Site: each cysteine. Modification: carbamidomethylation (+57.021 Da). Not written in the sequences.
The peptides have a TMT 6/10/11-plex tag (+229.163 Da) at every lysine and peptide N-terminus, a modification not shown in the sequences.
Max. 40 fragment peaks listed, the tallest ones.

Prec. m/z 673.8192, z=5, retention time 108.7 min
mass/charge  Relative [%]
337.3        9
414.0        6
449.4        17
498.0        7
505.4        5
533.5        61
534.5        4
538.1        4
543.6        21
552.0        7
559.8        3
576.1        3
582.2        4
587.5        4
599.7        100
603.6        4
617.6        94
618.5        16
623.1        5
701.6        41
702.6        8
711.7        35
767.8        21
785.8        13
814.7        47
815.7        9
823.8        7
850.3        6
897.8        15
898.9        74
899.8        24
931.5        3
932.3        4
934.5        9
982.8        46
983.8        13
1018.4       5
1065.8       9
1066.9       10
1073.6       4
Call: KPAAAPAPAPAPAPAPAKPKE(me)EK
Probability: 70%
Other candidates: KPAAAPAPAPAPAPAPAKPKEE(me)K, probability 15%
Protein: Myosin light chain 1/3, skeletal muscle isoform (Myl1, P05977); Taxon: Mus musculus; Precursor neutral mass: 3364.060 Da
Ion assignments (best match): y2 +EK at 505.4, y5++ +PKE(me) at 552.0, y8++ +PAK at 814.7, y9++ +A at 850.3, y10++ +P at 898.9, y11++ +A at 934.5, y12++ +P at 982.8, y13++ +A at 1018.4, y14++ +P at 1066.9, y14+++ at 711.7, y16+++ +PA at 767.8, y18+++ +PA at 823.8, b1 +K at 587.5, b4++ +PAA at 414.0, b5 +A at 897.8, b5++ at 449.4, b6++ +P at 498.0, b7 +A at 1065.8, b7++ at 533.5, b9++ +PA at 617.6, b11++ +PA at 701.6, b13++ +PA at 785.8

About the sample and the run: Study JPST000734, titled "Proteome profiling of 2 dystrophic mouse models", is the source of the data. Organism of origin: Mus musculus. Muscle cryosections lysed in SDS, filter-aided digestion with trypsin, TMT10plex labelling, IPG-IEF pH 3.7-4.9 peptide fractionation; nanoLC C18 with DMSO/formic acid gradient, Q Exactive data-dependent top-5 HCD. Experimental condition: strain: C57BL/6 background; material: tibialis anterior muscle; health: mixed: healthy and Duchenne muscular dystrophy models; time: 16 weeks of age; multiplexed genotypes: wild type, mdx, mdx52 (3 mice each). Cleavage enzyme: trypsin. Acquisition: CID on Q Exactive. The fragment scans are low resolution (about ±0.5 m/z).